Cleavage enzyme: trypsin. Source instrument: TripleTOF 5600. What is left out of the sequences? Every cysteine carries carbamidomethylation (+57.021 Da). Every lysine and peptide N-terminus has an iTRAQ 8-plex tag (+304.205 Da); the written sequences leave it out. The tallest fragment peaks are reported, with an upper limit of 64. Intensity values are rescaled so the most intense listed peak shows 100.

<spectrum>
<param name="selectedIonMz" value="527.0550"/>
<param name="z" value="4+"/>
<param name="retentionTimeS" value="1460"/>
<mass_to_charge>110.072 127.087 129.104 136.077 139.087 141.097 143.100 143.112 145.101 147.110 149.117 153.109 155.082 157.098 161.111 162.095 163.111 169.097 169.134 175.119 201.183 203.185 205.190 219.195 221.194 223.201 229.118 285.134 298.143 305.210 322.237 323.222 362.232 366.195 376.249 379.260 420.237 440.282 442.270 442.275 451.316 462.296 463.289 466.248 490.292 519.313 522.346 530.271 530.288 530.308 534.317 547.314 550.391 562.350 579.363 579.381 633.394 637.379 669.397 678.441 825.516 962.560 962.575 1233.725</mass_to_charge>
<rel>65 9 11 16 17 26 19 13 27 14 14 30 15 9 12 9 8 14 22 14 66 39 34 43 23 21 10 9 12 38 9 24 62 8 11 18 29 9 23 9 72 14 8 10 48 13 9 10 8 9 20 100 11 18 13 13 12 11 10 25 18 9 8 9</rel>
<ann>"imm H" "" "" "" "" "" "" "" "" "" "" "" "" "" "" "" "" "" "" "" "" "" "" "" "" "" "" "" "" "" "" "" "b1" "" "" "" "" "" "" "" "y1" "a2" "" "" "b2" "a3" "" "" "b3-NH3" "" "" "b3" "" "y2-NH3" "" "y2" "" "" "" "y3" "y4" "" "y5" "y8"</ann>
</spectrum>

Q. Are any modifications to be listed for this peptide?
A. No, none to report.

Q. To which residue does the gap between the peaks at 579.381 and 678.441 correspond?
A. The gap equals 99.060 and corresponds to valine (V), which has a residue mass of 99.068.

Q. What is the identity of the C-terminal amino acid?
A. K = lysine.

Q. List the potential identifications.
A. GQGPVEGTIHFVQK
Certainty: 99%

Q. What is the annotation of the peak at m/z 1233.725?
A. Peak m/z 1233.725 -> y8: the last 8 residues (GTIHFVQK), charge 1+.

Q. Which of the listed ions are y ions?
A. y1, y2, y3, y4, y5 and y8.

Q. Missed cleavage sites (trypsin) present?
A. Missed sites: 0.

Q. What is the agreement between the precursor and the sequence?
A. Theoretical m/z 527.0545; mass error +0.9 ppm.